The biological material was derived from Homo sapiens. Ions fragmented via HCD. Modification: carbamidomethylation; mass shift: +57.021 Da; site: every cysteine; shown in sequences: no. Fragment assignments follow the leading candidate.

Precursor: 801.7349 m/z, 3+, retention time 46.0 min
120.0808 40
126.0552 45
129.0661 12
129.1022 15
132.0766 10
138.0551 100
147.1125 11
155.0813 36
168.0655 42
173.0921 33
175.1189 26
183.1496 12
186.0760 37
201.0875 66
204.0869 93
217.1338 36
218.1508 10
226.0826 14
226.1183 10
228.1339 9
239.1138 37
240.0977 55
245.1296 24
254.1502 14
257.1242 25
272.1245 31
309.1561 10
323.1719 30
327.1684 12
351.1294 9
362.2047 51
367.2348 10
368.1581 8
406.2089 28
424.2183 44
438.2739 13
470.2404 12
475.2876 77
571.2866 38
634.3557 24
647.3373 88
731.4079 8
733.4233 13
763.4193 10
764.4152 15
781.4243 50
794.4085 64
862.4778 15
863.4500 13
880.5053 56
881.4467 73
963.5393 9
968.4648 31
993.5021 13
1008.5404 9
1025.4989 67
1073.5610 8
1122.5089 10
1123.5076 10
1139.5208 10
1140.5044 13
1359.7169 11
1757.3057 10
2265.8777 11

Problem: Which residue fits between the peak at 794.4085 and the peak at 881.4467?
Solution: The residue mass of serine (S) is 87.0320, which matches the gap of 87.0382.

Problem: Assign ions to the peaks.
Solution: y1 = 147.1125 | y2 = 218.1508 | y4 = 362.2047 | y5 = 475.2876 | y7 = 647.3373 | y8 = 794.4085 | y9 = 881.4467 | y10 = 968.4648 | y11 = 1025.4989 | y12 = 1139.5208 | b2 = 245.1296 | b4 = 470.2404 | b5 = 571.2866 | b7 = 781.4243 | b8 = 880.5053 | b9 = 1008.5404 | y1-H2O = 129.1022 | y4-NH3^2 = 173.0921 | y12-NH3 = 1122.5089 | b7-H2O = 763.4193 | b8-H2O = 862.4778 | b8-NH3 = 863.4500 | a2 = 217.1338 | internal PQ = 226.1183 | internal VQ = 228.1339 | internal QQ = 257.1242 | internal PQT-H2O = 309.1561 | internal PPQ = 323.1719 | internal PQT = 327.1684 | internal PPQT = 424.2183 | internal PLVQ = 438.2739 | internal PPQTPL = 634.3557 | imm. F = 120.0808 | y12-NH3+i = 1123.5076

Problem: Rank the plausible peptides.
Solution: {"FPPQTPLVQQQNGSSFGDLGSAK": 0.99}

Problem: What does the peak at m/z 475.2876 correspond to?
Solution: Ion: y5. m/z: 475.2876. Corresponds to the last 5 residues (LGSAK), charge 1+.

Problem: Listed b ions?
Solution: b2, b4, b5, b7, b8 and b9.